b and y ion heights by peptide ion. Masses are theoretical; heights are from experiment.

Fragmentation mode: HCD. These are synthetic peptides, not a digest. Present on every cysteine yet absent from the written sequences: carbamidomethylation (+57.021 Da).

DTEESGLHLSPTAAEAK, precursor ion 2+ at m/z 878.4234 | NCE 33
147.113 40 y1
217.082 19 b2
218.150 88 y2
346.124 16 b3
347.193 28 y3
418.230 28 y4
475.167 14 b4
489.267 16 y5
512.775 23 y10 2+
562.199 2 b5
590.314 5 y6
597.828 7 y12 2+
619.221 19 b6
634.294 5 b12 2+
641.344 30 y13 2+
669.812 7 b13 2+
687.367 79 y7
705.331 9 b14 2+
705.865 21 y14 2+
732.305 14 b7
770.386 12 y15 2+
774.399 100 y8
820.910 26 y16 2+
869.364 72 b8
887.483 63 y9
982.448 49 b9
1024.542 79 y10
1069.480 53 b10
1137.626 12 y11
1194.648 21 y12
1267.580 9 b12
1281.680 23 y13
1338.617 14 b13
1409.654 14 b14
1538.697 19 b15
1609.734 7 b16

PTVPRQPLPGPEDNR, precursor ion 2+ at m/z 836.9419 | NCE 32
175.119 14 y1
199.108 10 b2
289.162 100 y2
298.176 4 b3
404.189 8 y3
551.330 8 b5
630.284 2 y5
679.389 6 b6
687.306 2 y6
688.357 17 y12 2+
784.358 22 y7
788.416 4 y14 2+
889.525 19 b8
897.442 4 y8
994.495 26 y9
1043.600 5 b10
1122.554 6 y10
1269.695 8 b12
1384.722 75 b13
1498.765 7 b14

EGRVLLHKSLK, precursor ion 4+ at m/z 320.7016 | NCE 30
147.113 4 y1
278.166 5 b5 2+
343.172 16 b3
347.229 37 y3
378.565 22 b10 3+
403.238 11 b7 2+
442.241 19 b4
467.285 100 b8 2+
510.801 43 b9 2+
555.325 63 b5
668.409 61 b6
805.468 44 b7

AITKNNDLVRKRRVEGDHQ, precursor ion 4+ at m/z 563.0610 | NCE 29
147.076 6 y1
185.128 4 b2
284.135 6 y2
498.287 4 y12 3+
563.322 100 b10 2+
612.658 4 y15 3+
655.356 6 y16 3+
656.036 15 b17 3+
689.039 30 y17 3+
701.723 10 b18 3+
757.384 1 b7

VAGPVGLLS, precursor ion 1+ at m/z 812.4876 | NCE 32
171.113 8 b2
219.134 12 y2
228.134 19 b3
325.187 72 b4
389.239 5 y4
424.255 100 b5
481.277 45 b6
585.361 34 y6
594.361 84 b7
642.382 44 y7
707.445 26 b8
713.419 5 y8

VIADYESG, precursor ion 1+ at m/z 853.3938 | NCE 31
163.071 6 y2
213.160 100 b2
284.197 19 b3
292.114 16 y3
399.224 80 b4
455.177 13 y4
562.287 19 b5
691.330 14 b6

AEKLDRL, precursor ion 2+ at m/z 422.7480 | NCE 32
132.102 3 y1
201.087 15 b2
288.203 21 y2
322.708 26 y5 2+
357.201 3 b6 2+
387.229 3 y6 2+
403.230 49 y3
442.266 3 b4
516.314 100 y4
644.409 77 y5
773.452 9 y6